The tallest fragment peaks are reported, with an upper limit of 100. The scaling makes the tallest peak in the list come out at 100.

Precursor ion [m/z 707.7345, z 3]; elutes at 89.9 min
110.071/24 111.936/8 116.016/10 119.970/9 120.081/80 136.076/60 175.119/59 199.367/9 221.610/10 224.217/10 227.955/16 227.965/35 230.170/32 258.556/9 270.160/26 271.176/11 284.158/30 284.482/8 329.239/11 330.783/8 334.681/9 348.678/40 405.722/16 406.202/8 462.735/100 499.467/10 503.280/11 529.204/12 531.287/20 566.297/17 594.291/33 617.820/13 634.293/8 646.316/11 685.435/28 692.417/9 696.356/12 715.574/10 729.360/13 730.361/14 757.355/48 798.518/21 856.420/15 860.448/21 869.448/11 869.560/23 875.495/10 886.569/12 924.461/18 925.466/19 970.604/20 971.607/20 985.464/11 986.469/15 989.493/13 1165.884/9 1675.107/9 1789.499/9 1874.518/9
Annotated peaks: y1+ 175.119 | y7+ 685.435 | y8+ 798.518 | y9+ 869.560 | y10+ 970.604 | b3++ 284.158 | b4+ 696.356 | b4++ 348.678 | b6+ 924.461 | b6++ 462.735 | y2-NH3+ 271.176 | b9-H2O++ 617.820 | H immonium 110.071 | whole tag 230.170 | b6+ iso1 925.466 | y10+ iso1 971.607
Peptide: (+229.16)-EAHELDVQTAIGGIAVLR
Chance of being right: 90%
Modified residues: a TMT 6/10/11-plex tag on the N-terminus; Calculated monoisotopic mass: 2120.1793 Da; Mass error: +1.1 ppm; Intensity explained: 40%; Bond coverage: 8 of 17; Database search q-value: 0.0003; Neutral mass: 2120.182 Da; Order taken from the database: E1-H3, L5-D6, V7-Q8, G12-L17

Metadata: Organism of origin: Drosophila melanogaster. The sample: material: embryos; time: 18-24 h after egg laying; extract: anti-HA immunoprecipitation; mixed conditions: BRWD3-HA IP and Oregon-R control IP, 3 replicates each. Protease: trypsin. MS2 spectra: HCD, acquired on Orbitrap Fusion.